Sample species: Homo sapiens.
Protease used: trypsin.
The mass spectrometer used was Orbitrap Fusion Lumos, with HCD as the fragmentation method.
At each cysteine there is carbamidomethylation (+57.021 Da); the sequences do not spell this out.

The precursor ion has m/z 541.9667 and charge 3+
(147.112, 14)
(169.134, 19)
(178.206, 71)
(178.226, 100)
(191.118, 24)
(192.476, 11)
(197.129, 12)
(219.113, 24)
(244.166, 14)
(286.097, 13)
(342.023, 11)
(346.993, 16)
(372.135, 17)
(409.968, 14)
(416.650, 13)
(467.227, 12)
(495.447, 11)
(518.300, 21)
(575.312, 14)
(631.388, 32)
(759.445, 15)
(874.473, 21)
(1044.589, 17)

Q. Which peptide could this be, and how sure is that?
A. FALTFGLDQLK(+114.04)TR
How sure: probable
Other possibilities: FALTFGLDQIK(+114.04)TR (outside chance)
These differ only by I and L, which have the same mass.

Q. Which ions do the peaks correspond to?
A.
191.118	a2
219.113	b2
518.300	y3
631.388	y4
759.445	y5
874.473	y6